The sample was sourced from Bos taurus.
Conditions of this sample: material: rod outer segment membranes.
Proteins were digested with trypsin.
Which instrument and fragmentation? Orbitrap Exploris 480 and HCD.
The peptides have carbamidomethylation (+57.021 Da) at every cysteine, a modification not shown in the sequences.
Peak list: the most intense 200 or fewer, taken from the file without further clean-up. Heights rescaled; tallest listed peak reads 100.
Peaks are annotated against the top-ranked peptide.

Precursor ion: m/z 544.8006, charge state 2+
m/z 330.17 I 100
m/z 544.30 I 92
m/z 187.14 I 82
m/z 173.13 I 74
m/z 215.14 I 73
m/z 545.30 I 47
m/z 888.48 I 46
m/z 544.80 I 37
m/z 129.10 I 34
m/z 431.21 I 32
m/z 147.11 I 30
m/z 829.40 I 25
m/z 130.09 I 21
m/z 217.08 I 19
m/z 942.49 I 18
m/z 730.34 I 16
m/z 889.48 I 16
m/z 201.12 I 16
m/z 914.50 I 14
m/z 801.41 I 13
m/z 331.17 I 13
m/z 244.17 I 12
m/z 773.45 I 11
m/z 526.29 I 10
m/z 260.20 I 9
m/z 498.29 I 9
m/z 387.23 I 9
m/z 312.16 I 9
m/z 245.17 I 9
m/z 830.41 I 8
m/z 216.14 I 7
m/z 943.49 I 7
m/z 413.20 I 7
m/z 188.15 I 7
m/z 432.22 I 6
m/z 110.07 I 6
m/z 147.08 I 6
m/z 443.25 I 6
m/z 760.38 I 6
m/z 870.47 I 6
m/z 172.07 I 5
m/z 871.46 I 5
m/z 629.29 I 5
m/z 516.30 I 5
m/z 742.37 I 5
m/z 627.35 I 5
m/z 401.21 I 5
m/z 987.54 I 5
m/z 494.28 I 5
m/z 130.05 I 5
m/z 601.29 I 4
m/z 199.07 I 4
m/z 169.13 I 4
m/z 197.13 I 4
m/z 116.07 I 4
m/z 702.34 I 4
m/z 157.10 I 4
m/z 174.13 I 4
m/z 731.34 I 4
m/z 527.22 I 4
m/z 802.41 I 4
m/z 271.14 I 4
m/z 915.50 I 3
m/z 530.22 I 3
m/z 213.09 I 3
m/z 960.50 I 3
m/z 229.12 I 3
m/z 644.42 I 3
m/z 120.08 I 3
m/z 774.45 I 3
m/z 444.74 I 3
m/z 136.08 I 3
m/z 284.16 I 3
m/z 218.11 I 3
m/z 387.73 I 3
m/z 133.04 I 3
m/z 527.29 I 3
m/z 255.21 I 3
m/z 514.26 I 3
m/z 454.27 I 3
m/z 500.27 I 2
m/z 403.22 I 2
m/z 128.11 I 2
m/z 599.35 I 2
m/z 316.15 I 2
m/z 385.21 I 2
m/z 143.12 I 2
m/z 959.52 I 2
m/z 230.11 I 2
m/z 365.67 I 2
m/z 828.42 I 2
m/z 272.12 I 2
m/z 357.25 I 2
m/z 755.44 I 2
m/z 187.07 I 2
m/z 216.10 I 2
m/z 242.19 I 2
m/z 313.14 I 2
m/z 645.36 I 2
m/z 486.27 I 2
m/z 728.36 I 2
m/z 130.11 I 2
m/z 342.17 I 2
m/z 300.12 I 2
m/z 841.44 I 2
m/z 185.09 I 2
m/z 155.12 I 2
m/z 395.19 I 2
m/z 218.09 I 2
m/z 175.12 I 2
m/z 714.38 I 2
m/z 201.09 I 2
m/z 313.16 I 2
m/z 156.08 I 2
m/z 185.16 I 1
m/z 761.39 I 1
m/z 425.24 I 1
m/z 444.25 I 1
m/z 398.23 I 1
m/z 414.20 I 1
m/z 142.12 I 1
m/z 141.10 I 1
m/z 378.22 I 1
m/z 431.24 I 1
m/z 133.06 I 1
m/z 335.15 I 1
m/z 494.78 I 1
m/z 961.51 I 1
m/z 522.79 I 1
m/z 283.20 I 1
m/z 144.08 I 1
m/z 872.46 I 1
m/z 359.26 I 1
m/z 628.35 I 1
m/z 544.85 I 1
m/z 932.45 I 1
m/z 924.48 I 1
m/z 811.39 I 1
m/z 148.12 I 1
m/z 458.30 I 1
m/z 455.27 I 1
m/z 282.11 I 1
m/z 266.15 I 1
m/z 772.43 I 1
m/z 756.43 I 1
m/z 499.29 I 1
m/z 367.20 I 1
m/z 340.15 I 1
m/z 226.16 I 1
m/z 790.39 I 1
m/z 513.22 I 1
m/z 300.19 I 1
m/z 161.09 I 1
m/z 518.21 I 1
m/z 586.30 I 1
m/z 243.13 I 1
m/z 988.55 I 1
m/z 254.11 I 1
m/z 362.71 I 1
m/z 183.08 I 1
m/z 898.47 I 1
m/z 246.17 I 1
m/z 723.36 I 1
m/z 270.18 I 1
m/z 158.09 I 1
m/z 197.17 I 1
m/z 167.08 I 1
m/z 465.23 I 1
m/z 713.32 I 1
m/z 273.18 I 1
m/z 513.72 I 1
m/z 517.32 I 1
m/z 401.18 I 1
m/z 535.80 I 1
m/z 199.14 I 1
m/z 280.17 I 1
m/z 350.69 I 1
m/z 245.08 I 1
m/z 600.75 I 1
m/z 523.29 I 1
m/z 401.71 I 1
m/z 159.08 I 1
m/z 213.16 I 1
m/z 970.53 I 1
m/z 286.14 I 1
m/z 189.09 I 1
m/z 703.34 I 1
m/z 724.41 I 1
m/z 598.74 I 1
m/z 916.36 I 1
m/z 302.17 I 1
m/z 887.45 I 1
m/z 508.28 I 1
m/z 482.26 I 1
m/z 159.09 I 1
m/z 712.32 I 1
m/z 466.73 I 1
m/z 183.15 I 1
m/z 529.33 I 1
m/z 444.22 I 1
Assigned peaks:
129.10  y1-H2O
130.09  y1-NH3
130.11  y1-H2O isotope
147.11  y1
148.12  y1 isotope
173.13  a2
174.13  a2 isotope
201.12  b2
242.19  y2-H2O
260.20  y2
316.15  b3
359.26  y3
365.67  b6++
378.22  y6-H2O++
387.23  y6++
387.73  y6++ isotope
401.18  DER internal
444.74  y7++
494.28  y8++
494.78  y8++ isotope
514.26  EREV internal
530.22  DERE internal
535.80  parent-H2O++
544.80  parent++
545.30  parent++ isotope
601.29  b5
644.42  y5
702.34  a6
703.34  a6 isotope
712.32  b6-H2O
730.34  b6
731.34  b6 isotope
755.44  y6-H2O
756.43  y6-NH3
773.45  y6
774.45  y6 isotope
801.41  a7
802.41  a7 isotope
811.39  b7-H2O
829.40  b7
830.41  b7 isotope
870.47  y7-H2O
871.46  y7-NH3
872.46  y7-NH3 isotope
888.48  y7
889.48  y7 isotope
914.50  a8
915.50  a8 isotope
924.48  b8-H2O
942.49  b8
943.49  b8 isotope
970.53  y8-NH3
987.54  y8
988.55  y8 isotope
Shortlist:
#1 TVDEREVLK (0.99)
Monoisotopic mass: 1087.5873 Da; Explained intensity: 42%; Bonds covered: 8 of 8; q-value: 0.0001; Precursor neutral mass: 1087.587 Da